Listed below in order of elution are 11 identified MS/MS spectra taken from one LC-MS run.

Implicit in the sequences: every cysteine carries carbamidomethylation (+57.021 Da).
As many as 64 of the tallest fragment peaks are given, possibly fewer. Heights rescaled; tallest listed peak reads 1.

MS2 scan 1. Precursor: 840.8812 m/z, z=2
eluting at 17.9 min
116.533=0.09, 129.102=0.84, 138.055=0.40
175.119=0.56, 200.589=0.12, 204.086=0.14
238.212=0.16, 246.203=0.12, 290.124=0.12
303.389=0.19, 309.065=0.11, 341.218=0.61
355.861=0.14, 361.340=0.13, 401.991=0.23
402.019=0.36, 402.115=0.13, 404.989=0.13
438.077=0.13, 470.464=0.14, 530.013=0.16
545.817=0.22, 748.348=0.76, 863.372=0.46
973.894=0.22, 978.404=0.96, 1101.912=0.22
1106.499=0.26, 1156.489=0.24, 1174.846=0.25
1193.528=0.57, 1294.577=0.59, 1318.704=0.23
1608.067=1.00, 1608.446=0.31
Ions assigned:
- 175.119: y1
- 748.348: y6
- 863.372: y7
- 978.404: y8
- 1106.499: y9
- 1193.528: y10
- 1294.577: y11
First choice: KEETSKDDLSEEDR
Assignment confidence: near certain
Other possibilities: none in contention

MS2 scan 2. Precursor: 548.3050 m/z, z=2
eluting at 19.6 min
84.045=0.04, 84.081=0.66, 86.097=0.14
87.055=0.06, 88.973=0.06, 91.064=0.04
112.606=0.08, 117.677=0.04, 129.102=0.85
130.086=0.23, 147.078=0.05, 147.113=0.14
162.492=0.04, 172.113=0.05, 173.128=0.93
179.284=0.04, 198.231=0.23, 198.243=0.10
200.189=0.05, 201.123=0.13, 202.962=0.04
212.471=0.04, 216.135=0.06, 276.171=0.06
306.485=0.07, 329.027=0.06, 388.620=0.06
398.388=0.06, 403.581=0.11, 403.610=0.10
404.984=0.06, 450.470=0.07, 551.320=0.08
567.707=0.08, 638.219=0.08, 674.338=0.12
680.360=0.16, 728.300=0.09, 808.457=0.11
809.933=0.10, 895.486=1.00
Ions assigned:
- 84.045: E-H2O immonium
- 84.081: K-NH3 immonium
- 86.097: L/I immonium
- 129.102: y1-H2O
- 130.086: y1-NH3
- 147.113: y1
- 173.128: a2
- 201.123: b2
- 216.135: int SK
- 276.171: int FK
- 551.320: y4
- 674.338: b6
- 680.360: y5
- 808.457: y6
- 895.486: y7
First choice: SLSKEEFKK
Assignment confidence: near certain
Other possibilities: none in contention

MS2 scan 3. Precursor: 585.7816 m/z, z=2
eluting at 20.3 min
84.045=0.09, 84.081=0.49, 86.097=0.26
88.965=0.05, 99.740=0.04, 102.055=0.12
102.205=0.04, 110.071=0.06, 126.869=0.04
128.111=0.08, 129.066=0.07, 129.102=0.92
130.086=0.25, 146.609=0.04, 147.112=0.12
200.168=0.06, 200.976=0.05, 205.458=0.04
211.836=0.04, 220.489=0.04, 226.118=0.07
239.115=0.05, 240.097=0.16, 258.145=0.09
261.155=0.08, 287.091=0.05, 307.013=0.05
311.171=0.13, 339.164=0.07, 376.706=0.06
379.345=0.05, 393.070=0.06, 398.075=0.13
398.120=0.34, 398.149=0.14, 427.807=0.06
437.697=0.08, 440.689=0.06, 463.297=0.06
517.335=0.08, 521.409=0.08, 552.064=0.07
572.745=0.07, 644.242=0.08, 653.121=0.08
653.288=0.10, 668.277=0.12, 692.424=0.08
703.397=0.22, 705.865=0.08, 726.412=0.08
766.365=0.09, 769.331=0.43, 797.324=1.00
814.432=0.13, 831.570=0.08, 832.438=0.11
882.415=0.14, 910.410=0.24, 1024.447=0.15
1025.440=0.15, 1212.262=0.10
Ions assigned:
- 84.045: E-H2O immonium
- 84.081: K-NH3 immonium
- 86.097: L/I immonium
- 102.055: E immonium
- 129.102: y1-H2O
- 130.086: y1-NH3
- 147.112: y1
- 261.155: y2
- 668.277: b5
- 769.331: a6
- 797.324: b6
- 882.415: a7
- 910.410: b7
- 1024.447: b8
First choice: RYTSCELNK
Assignment confidence: near certain
Other possibilities: none in contention

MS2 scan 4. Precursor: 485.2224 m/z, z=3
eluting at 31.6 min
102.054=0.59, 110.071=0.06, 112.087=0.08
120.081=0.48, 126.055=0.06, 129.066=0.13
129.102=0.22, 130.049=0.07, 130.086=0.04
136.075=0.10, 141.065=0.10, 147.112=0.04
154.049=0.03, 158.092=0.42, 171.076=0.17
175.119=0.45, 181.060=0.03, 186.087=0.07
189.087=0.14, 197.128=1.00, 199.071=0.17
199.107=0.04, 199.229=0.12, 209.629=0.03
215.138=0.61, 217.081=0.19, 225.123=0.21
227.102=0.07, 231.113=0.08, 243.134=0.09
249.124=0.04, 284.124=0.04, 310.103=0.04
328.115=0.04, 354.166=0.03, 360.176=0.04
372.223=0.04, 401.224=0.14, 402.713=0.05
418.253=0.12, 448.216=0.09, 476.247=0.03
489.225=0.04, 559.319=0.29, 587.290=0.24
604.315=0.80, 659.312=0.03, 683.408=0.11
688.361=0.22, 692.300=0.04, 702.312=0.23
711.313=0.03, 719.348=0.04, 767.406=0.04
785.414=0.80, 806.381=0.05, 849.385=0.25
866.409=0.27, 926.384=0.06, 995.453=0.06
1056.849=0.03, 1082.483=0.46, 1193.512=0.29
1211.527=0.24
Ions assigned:
- 102.054: a1
- 112.087: R-NH3 immonium
- 120.081: F immonium
- 158.092: y1-NH3
- 175.119: y1
- 189.087: int ES-CO
- 199.071: int ES-H2O
- 209.629: y3^2+
- 215.138: a2
- 217.081: int ES
- 225.123: b2-H2O
- 243.134: b2
- 354.166: b3-H2O
- 360.176: y6^2+
- 401.224: y3-NH3
- 418.253: y3
- 489.225: y8-H2O^2+
- 587.290: y5-NH3
- 604.315: y5
- 702.312: y6-NH3
- 719.348: y6
- 849.385: y7-NH3
- 866.409: y7
- 995.453: y8
- 1082.483: y9
- 1193.512: y10-H2O
- 1211.527: y10
First choice: ELESEFDGESRR
Assignment confidence: near certain
Other possibilities: none in contention

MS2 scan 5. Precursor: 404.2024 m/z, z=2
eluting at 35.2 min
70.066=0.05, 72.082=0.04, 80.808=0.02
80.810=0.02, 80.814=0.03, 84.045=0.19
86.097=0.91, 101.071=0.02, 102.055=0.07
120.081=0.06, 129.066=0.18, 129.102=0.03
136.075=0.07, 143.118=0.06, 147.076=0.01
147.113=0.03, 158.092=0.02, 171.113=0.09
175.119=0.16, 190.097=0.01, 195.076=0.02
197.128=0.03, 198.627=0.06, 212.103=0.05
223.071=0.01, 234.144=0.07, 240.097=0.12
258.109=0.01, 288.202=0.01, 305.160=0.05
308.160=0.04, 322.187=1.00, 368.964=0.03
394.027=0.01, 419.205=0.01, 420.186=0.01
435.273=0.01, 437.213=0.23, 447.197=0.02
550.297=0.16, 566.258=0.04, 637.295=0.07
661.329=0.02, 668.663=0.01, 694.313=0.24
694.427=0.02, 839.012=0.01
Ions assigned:
- 84.045: E-H2O immonium
- 86.097: L/I immonium
- 101.071: int GA-CO
- 102.055: E immonium
- 120.081: F immonium
- 129.066: int GA
- 143.118: a2
- 158.092: y1-NH3
- 171.113: b2
- 175.119: y1
- 240.097: int GAE-H2O
- 258.109: int GAE
- 305.160: y2-NH3
- 322.187: y2
- 419.205: y3-H2O
- 420.186: y3-NH3
- 437.213: y3
- 566.258: y4
- 637.295: y5
- 694.313: y6
First choice: LGAEDFR
Assignment confidence: near certain
Other possibilities: none in contention

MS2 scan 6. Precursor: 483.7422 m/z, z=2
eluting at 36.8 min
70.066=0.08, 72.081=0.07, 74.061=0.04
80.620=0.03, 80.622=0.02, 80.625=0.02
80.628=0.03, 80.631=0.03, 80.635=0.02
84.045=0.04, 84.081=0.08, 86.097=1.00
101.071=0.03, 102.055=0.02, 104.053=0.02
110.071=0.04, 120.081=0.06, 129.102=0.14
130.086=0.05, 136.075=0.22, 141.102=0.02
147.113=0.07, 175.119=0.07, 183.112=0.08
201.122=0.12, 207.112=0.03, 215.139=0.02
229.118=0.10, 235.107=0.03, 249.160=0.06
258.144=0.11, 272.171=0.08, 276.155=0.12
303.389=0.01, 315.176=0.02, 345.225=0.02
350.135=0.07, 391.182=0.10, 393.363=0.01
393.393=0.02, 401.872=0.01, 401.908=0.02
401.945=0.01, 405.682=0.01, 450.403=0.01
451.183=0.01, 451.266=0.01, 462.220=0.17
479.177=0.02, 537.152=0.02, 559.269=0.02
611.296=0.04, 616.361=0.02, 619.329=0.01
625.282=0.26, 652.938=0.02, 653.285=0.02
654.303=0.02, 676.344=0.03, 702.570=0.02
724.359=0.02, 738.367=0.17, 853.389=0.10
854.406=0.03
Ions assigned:
- 84.045: E-H2O immonium
- 84.081: K-NH3 immonium
- 86.097: L/I immonium
- 102.055: E immonium
- 129.102: y1-H2O
- 130.086: y1-NH3
- 136.075: Y immonium
- 147.113: y1
- 201.122: a2
- 207.112: int YA-CO
- 229.118: b2
- 235.107: int YA
- 258.144: y2-H2O
- 276.155: y2
- 350.135: int YAD
- 391.182: y3
- 462.220: y4
- 479.177: int YADE
- 625.282: y5
- 738.367: y6
- 853.389: y7
First choice: LDIYADEK
Assignment confidence: near certain
Other possibilities: none in contention

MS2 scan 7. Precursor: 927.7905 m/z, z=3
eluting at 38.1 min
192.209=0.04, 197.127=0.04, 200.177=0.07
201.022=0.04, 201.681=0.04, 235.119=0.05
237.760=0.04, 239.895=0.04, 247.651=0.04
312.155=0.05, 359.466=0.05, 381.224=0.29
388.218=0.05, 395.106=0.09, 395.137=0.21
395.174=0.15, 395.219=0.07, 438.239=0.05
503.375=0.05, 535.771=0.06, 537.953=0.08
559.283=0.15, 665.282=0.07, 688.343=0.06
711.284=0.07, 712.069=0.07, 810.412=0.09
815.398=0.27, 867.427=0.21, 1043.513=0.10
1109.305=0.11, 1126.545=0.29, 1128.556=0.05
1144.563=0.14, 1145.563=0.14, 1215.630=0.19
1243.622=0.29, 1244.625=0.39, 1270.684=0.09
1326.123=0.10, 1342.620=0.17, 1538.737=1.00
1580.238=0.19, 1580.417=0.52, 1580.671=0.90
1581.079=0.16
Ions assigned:
- 197.127: int VP
- 235.119: int PH
- 381.224: y3
- 559.283: b5
- 810.412: y7
- 815.398: b7
- 867.427: y8
- 1043.513: b9
- 1126.545: b10-H2O
- 1144.563: b10
- 1145.563: b10 isotope
- 1215.630: a11
- 1243.622: b11
- 1244.625: b11 isotope
- 1342.620: y13
- 1538.737: y15
First choice: RSTVDQQIDTVPVSSSDVGAQTEPHK
Assignment confidence: very likely
Other possibilities: none in contention

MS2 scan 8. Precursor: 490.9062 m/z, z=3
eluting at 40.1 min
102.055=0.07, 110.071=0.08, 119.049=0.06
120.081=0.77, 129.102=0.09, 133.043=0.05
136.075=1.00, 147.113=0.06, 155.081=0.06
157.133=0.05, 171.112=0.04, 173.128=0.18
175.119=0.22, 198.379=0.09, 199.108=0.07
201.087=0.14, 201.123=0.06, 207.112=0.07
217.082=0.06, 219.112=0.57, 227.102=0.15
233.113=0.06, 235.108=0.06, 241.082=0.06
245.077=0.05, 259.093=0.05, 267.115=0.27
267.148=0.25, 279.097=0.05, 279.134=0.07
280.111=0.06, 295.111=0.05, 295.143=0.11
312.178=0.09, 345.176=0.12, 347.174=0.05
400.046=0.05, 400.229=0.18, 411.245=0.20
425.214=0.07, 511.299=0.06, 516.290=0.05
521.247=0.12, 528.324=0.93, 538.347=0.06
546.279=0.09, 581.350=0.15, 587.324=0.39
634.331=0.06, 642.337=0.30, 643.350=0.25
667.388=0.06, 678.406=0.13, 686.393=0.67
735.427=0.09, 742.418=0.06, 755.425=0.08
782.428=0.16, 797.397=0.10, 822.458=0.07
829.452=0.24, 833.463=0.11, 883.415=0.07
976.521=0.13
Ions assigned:
- 102.055: E immonium
- 120.081: F immonium
- 129.102: y1-H2O
- 136.075: Y immonium
- 147.113: y1
- 267.115: a2
- 295.111: b2
- 511.299: y4-NH3
- 528.324: y4
- 643.350: y5
- 742.418: y6
- 829.452: y7
- 976.521: y8
First choice: YMAEFSVDPQRK
Assignment confidence: near certain
Other possibilities: none in contention
Further peaks fit a co-eluting peptide: FFVAQNVR (2+, m/z 490.77): y1 175.119, b2 295.143, y4 516.290, y5 587.324, y6 686.393, y7 833.463

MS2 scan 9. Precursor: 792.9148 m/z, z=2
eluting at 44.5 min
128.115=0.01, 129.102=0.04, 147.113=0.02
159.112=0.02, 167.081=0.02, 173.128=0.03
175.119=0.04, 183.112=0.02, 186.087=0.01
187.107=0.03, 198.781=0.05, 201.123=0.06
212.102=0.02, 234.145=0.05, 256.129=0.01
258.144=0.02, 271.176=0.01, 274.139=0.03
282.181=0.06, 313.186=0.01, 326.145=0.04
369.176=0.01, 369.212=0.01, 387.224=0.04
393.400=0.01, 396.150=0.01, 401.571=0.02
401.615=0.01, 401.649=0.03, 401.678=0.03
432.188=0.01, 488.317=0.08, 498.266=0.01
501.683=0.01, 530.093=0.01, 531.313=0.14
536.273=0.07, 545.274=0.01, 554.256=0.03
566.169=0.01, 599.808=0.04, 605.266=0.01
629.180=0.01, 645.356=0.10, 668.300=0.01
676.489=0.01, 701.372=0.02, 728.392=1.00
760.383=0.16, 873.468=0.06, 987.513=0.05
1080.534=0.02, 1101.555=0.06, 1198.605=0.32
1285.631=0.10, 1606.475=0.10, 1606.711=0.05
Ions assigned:
- 129.102: y1-H2O
- 147.113: y1
- 159.112: int SV-CO
- 173.128: a2
- 183.112: b2-H2O
- 187.107: int SV
- 201.123: b2
- 212.102: int PN
- 234.145: y2
- 256.129: int SVS-H2O
- 274.139: int SVS
- 282.181: b3-H2O
- 326.145: int PNN
- 369.212: b4-H2O
- 387.224: b4
- 531.313: y5
- 554.256: int PNNID
- 599.808: y11^2+
- 645.356: y6
- 668.300: int PNNIDN
- 760.383: y7
- 873.468: y8
- 987.513: y9
- 1101.555: y10
- 1198.605: y11
- 1285.631: y12
First choice: LSVSPNNIDNPSLSK
Assignment confidence: near certain
Other possibilities: none in contention

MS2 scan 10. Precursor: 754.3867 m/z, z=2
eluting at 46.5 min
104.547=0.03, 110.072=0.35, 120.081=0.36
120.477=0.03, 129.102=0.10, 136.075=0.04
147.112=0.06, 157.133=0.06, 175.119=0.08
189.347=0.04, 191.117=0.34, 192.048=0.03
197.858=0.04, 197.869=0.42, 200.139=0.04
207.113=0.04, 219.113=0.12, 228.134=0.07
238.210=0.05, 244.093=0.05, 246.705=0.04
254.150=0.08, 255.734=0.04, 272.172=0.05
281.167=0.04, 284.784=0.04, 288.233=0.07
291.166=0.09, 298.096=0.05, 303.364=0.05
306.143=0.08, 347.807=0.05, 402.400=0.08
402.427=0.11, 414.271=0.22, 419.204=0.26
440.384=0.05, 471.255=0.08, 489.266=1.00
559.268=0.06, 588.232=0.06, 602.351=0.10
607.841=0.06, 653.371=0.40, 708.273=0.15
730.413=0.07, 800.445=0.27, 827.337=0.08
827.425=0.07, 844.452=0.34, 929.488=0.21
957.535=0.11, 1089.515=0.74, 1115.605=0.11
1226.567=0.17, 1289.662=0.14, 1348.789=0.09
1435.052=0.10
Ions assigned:
- 120.081: F immonium
- 129.102: y1-H2O
- 147.112: y1
- 191.117: a2
- 219.113: b2
- 291.166: y3
- 306.143: b3
- 471.255: y5-H2O
- 489.266: y5
- 602.351: y6
- 730.413: y7
- 827.425: y8-NH3
- 844.452: y8
- 957.535: y9
- 1115.605: y11
- 1289.662: y13
First choice: AFSSSALNQLPTGSK
Assignment confidence: near certain
Other possibilities: none in contention

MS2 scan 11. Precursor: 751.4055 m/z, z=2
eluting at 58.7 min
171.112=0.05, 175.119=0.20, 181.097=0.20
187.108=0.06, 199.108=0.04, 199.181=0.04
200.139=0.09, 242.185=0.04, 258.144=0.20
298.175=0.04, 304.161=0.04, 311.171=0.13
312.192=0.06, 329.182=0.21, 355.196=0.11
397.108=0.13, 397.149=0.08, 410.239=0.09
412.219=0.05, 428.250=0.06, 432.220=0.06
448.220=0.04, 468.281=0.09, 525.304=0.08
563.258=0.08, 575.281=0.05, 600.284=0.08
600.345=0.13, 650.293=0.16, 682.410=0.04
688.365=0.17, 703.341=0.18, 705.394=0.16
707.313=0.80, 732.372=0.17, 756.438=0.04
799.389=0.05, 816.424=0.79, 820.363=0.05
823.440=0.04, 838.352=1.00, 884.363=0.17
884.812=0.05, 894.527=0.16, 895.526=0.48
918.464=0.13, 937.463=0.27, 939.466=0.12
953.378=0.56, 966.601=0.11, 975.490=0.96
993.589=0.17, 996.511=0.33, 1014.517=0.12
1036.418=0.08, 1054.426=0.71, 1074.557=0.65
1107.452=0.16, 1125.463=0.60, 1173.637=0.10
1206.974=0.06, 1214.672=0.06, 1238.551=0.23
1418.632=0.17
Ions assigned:
- 175.119: y1
- 187.108: b2
- 258.144: b3
- 311.171: b4-H2O
- 329.182: b4
- 410.239: b5-H2O
- 428.250: b5
- 732.372: y6
- 918.464: y8
- 975.490: y9
- 1074.557: y10
- 1173.637: y11
First choice: SVAAVVGSVSPELMR
Assignment confidence: near certain
Other possibilities: none in contention
Further peaks fit a co-eluting peptide: IPSAVGYQPTLATDMGSMQER (3+, m/z 751.36): b3 298.175, y2 304.161, y3 432.220, b5 468.281, b6 525.304, y4 563.258, y5 650.293, b7 688.365, y6 707.313, b8 816.424, y7 838.352, y8 953.378, y9 1054.426, y10 1125.463, y11 1238.551

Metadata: The origin of the sample is Schistosoma mansoni. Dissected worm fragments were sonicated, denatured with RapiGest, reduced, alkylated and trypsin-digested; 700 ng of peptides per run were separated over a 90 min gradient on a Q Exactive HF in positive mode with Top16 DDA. Sample details: material: esophageal fragment of adult worm; time: adult, 45 days after mouse infection. Protease used: trypsin. The data come from Q Exactive HF.